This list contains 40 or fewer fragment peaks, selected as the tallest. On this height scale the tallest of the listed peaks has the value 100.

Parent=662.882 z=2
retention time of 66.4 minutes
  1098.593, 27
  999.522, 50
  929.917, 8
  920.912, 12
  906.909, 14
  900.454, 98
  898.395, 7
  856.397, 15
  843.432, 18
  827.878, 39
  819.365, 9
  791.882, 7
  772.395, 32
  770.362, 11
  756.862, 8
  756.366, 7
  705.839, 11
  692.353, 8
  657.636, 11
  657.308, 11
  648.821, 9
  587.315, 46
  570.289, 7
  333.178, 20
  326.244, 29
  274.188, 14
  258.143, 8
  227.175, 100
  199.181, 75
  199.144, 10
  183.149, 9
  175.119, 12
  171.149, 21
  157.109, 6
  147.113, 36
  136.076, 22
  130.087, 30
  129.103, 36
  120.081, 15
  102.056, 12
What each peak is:
y1 +R 175.119
y2 +V 274.188
y5 +PSE 587.315
y7 +GQ 772.395
y8 +A 843.432
y9 +G 900.454
y10 +V 999.522
y11 +V 1098.593
b2 +LI 227.175
b3 +V 326.244
y1-18 157.109
y5-17 570.289
a2 199.181
internal-VV-28 171.149
internal-VV 199.144
E immonium 102.056
Sequence: LIVVGAGQPSEVR
P(correct): 99%
Formula: C58H101N17O18 | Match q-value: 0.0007 | Species: Mus musculus | Precursor neutral mass: 1323.749 Da | Residues whose order the peaks leave open: G7-Q8, P9-E11

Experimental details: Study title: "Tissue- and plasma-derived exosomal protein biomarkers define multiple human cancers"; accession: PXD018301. Species listed for the study: Homo sapiens and Mus musculus. Conditions of this sample: material: exosomes from cell culture supernatant; extract: sequential ultracentrifugation, tryptic digest. Enzymatic digestion was performed using trypsin. Peptides were fragmented with HCD.